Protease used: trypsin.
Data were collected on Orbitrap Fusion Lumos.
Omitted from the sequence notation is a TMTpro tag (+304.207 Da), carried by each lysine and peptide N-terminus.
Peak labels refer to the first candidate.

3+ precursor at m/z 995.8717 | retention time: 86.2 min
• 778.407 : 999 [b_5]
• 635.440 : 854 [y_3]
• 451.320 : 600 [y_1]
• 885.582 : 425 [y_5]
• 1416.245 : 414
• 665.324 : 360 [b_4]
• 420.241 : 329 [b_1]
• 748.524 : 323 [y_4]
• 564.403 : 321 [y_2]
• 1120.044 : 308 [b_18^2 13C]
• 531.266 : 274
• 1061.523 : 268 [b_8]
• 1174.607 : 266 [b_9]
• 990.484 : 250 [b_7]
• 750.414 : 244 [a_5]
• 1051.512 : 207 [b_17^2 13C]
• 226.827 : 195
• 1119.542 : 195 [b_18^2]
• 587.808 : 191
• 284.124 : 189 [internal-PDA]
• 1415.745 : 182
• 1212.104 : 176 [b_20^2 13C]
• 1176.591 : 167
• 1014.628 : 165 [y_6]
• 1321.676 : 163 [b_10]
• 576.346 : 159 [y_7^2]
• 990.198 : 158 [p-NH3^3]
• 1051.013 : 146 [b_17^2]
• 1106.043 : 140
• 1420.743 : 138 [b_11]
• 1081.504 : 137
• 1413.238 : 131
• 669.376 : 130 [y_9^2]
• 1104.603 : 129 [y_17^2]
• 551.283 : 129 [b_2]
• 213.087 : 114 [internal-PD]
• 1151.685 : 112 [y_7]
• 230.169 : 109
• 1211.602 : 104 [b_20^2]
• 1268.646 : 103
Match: DMGGLPDALFVIDADHEHIAIK (confidence 99%)
Modified residues: only the fixed ones | Chemical formula: C122[13C]14H215N29[15N]4O39S | Calculated mass: 2984.5927 Da | Intensity explained: 80% | Observed mass: 2984.593 Da